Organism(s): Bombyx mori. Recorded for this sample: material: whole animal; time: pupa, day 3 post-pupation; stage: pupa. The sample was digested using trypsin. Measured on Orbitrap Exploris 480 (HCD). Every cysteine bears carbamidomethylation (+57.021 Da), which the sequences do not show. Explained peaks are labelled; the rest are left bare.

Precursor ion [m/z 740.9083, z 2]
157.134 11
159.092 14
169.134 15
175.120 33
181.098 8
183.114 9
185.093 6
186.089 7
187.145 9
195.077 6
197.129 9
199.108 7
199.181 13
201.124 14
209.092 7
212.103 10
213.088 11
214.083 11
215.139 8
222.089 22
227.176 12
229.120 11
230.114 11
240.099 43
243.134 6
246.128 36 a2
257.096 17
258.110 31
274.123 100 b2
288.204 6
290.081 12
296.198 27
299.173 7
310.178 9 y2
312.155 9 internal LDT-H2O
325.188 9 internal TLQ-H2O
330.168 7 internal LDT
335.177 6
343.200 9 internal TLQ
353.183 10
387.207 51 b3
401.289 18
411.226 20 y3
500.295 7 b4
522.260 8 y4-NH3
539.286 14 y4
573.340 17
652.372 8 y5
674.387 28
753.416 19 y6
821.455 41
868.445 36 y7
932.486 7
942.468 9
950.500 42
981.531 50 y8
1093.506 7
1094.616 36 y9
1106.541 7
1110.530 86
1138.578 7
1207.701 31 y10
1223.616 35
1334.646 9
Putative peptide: LCLLLDTLQTYK (99%)
Elemental formula: C67H113N15O20S | Calculated mass: 1479.8007 Da | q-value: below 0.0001 | Order not fixed by the main ion series: L1-C2, Y11-K12